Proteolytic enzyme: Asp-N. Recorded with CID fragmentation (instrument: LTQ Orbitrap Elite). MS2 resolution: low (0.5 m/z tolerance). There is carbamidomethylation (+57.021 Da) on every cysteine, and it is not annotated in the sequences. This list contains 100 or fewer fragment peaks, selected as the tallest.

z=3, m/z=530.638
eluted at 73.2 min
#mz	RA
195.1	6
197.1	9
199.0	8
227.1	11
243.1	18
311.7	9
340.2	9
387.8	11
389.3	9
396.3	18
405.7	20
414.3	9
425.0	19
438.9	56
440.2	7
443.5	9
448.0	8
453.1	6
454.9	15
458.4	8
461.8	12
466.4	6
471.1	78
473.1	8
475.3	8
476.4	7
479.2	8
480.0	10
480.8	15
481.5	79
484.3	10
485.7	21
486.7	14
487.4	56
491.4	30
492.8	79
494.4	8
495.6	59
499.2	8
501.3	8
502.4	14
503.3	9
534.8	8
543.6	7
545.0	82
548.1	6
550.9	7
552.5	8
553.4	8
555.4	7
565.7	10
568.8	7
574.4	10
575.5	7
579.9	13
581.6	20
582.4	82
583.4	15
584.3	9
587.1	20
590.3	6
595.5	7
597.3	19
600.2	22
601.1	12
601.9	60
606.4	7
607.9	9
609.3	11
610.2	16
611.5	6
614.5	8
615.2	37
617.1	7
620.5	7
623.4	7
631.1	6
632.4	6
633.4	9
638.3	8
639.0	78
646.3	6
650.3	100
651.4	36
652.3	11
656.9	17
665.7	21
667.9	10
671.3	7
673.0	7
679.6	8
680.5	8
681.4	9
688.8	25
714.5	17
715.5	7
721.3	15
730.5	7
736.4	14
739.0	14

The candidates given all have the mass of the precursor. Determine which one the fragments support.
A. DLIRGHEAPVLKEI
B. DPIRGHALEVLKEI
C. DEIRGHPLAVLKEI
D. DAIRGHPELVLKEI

(D)
Match counts for b and y ions: 9 for A, 9 for B, 9 for C and 12 for D.

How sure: 0.99
Fragment annotation: y3 = 389.3, y4 = 502.4, y6 = 714.5, y8++ = 471.1, b6 = 650.3, b8++ = 438.9, b9++ = 495.6, b10++ = 545.0, b12++ = 665.7, b6 isotope = 651.4, y6 isotope = 715.5